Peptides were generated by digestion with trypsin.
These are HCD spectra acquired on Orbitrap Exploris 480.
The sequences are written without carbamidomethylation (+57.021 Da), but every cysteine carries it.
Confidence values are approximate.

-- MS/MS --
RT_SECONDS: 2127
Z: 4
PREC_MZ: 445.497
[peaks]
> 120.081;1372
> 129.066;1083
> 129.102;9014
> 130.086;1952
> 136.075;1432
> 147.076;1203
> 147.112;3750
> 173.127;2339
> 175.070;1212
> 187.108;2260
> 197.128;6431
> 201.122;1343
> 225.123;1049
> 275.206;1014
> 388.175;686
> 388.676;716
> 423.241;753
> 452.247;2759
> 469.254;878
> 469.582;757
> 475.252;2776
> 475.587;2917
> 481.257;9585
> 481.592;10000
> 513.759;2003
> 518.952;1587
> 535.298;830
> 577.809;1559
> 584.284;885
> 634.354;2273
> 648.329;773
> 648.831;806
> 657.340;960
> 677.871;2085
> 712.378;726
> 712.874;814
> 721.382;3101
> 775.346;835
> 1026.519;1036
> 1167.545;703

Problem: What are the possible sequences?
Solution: [Gln->pyro-Glu]-QLISSLKHEENELKK, probability 0.99

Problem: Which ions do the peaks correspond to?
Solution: y1-H2O at 129.102; y1-NH3 at 130.086; int(SS-CO) at 147.076; y1 at 147.112; int(IS-CO) at 173.127; int(SS) at 175.070; a2 at 197.128; int(IS) at 201.122; b2 at 225.123; y2 at 275.206; y10 3+ at 423.241; y11 3+ at 452.247; y12 3+ at 481.257; y12 3+ isotope at 481.592; y8 2+ at 513.759; y13 3+ at 518.952; y9 2+ at 577.809; y10 2+ at 634.354; y11 2+ at 677.871; y12-H2O 2+ at 712.378; y12-NH3 2+ at 712.874; y12 2+ at 721.382; y8 at 1026.519

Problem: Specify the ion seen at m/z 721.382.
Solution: Peak m/z 721.382 -> y12 2+: the last 12 residues (SSLKHEENELKK), charge 2+.

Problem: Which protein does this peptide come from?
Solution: Spindle-defective protein 5 (spd-5, P91349), residues 817 to 831.

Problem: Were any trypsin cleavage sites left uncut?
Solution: 2, after K7 and K14.

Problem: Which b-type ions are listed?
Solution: b2.